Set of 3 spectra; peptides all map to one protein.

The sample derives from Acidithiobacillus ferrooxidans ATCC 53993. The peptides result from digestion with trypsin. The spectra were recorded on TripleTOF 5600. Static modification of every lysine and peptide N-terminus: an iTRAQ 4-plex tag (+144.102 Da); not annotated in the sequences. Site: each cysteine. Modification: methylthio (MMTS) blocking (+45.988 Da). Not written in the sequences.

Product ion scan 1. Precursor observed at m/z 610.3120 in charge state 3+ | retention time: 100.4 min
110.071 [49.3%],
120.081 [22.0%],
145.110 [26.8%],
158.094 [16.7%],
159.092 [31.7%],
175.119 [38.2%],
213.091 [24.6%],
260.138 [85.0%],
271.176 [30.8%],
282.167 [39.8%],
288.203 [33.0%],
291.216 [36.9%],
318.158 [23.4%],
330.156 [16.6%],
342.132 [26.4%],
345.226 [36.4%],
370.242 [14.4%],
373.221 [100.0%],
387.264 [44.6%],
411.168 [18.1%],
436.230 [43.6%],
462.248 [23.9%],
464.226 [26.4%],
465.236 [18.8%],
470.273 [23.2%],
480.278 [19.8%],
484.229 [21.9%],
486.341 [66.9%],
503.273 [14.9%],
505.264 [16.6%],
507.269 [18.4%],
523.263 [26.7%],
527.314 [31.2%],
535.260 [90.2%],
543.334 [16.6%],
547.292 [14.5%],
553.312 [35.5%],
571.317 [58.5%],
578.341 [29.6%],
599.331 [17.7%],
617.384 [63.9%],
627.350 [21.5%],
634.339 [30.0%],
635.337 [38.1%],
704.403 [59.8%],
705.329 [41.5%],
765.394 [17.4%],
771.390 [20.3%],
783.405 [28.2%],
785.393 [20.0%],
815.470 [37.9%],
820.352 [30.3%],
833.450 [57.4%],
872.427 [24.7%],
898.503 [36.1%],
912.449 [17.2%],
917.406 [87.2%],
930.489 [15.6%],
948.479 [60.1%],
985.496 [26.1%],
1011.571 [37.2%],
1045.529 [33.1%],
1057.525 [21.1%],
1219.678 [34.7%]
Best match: HPTFWVPDQDTWR 90%
Annotated peaks: y1 at 175.119 | y3 at 462.248 | y5 at 705.329 | y6 at 820.352 | y7 at 917.406 | y11^3 at 484.229 | b1 at 282.167 | b3 at 480.278 | b7^2 at 505.264 | y1-NH3 at 158.094 | immonium H at 110.071 | immonium F at 120.081 | immonium W at 159.092 | whole tag at 145.110

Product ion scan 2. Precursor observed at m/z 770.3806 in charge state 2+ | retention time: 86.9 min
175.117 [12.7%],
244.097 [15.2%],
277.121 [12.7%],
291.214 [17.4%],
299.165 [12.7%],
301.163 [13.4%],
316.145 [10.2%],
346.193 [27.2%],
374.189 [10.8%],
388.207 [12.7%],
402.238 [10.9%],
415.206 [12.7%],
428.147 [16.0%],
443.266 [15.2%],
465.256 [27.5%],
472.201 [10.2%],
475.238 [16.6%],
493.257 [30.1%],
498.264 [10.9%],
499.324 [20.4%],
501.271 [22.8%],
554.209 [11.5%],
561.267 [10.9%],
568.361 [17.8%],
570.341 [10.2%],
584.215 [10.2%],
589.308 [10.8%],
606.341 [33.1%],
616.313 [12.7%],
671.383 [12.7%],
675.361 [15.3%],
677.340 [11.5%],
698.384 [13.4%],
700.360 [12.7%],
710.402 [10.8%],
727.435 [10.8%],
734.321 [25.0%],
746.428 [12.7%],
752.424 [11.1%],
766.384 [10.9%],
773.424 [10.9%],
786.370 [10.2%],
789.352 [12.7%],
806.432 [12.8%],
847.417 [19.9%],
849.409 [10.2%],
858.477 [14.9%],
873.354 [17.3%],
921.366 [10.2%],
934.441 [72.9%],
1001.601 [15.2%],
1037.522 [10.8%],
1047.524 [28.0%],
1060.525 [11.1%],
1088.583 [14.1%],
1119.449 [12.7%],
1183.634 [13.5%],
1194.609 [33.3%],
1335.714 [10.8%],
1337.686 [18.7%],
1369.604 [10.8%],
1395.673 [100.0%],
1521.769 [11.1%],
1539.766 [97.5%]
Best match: GGSFISLGNEMQR 99%
Annotated peaks: y1 at 175.117 | y6 at 734.321 | y7 at 847.417 | y8 at 934.441 | y9 at 1047.524 | y10 at 1194.609 | b4 at 493.257 | b5 at 606.341 | y7-H2O^2 at 415.206 | b4-H2O at 475.238 | b6-H2O at 675.361 | a4 at 465.256 | precursor at 1539.766

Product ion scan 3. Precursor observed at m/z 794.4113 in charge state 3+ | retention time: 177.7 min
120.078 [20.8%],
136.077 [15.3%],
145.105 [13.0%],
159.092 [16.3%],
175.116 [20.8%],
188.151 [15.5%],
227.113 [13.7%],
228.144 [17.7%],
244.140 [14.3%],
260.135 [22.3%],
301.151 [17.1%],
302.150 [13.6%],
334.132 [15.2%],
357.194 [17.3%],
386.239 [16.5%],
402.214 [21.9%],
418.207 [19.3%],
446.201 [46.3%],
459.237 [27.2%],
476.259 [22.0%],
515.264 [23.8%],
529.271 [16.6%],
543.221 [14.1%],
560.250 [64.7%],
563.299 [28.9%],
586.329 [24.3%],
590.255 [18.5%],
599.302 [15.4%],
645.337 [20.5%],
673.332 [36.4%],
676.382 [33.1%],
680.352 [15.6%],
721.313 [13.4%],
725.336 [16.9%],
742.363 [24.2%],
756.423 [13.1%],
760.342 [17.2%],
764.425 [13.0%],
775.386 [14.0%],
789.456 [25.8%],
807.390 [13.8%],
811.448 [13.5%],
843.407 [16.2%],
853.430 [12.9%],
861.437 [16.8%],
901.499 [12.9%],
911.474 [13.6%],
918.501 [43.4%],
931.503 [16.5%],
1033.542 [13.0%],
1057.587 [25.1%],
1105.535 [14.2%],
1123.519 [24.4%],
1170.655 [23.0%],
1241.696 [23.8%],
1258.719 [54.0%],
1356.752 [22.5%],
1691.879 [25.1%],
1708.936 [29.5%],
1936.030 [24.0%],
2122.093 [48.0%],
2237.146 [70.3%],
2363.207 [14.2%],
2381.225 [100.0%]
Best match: DGENLSTFDALREILSGPFR 99%
Annotated peaks: y1 at 175.116 | y4 at 476.259 | y5 at 563.299 | y6 at 676.382 | y7 at 789.456 | y8 at 918.501 | y11 at 1258.719 | y14^2 at 811.448 | y15 at 1708.936 | y17 at 1936.030 | y19 at 2122.093 | b1 at 260.135 | b3 at 446.201 | b4 at 560.250 | b5 at 673.332 | b9 at 1123.519 | b14^2 at 853.430 | y3-NH3 at 402.214 | y4-NH3 at 459.237 | y9-NH3 at 1057.587 | y10-NH3 at 1170.655 | y11-NH3 at 1241.696 | y12-NH3 at 1356.752 | y15-NH3 at 1691.879 | b4-NH3 at 543.221 | b6-H2O at 742.363 | b7-H2O at 843.407 | a3 at 418.207 | a5 at 645.337 | precursor at 2381.225 | internal GPF at 302.150

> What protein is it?
5-histidylcysteine sulfoxide synthase (DN052_07005, A0A2W1KK72).

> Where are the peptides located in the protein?
HPTFWVPDQDTWR (272-284), GGSFISLGNEMQR (416-428), DGENLSTFDALREILSGPFR (650-669).

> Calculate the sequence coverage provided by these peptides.
7%, that is 46 of 702 residues.